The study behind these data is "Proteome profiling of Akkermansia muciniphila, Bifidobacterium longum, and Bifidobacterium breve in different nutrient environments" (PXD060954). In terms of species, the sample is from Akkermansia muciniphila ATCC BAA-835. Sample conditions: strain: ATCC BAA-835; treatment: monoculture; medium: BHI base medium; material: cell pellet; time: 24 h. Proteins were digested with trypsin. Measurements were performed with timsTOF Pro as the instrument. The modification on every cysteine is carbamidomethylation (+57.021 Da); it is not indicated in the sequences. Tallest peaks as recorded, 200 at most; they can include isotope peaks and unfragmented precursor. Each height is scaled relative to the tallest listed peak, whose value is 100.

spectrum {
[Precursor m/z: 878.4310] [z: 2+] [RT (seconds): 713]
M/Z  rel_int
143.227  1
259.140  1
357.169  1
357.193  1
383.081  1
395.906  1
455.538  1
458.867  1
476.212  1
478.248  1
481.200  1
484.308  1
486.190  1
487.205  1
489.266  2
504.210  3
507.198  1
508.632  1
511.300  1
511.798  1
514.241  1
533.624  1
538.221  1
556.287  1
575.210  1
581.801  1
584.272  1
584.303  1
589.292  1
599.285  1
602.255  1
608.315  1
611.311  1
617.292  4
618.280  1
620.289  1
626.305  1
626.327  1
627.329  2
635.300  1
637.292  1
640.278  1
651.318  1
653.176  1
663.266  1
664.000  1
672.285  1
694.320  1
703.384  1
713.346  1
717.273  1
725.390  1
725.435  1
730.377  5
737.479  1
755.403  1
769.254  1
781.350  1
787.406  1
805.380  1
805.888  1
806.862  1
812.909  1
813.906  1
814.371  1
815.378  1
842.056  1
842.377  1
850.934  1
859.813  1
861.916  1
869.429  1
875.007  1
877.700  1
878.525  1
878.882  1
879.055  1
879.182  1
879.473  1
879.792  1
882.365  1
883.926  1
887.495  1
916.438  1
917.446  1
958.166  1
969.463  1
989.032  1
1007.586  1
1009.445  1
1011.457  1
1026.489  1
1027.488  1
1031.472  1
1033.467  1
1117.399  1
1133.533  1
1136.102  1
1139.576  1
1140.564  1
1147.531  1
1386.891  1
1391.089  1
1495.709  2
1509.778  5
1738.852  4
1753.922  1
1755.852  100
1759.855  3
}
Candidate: MDKELLGEDVHEVNK
Reliability: high
Runners-up: n/a
PTMs: none
Calculated monoisotopic mass: 1754.8509 Da
Precursor mass error: -2.0 ppm
Cleavages seen: 12 of 14
Peak identities: 476.212: a4; 489.266: y4; 504.210: b4; 599.285: b5-H2O; 608.315: y5-H2O; 617.292: b5; 626.327: y5; 713.346: b6-NH3; 725.390: y6; 730.377: b6; 755.403: y13²⁺; 787.406: b7; 805.380: b14²⁺; 805.888: b14²⁺ iso1; 812.909: y14²⁺; 869.429: precursor-H2O²⁺; 916.438: b8; 917.446: b8 iso1; 969.463: y8; 1009.445: y9-NH3; 1026.489: y9; 1027.488: y9 iso1; 1031.472: b9; 1139.576: y10; 1495.709: b13; 1509.778: y13; 1755.852: precursor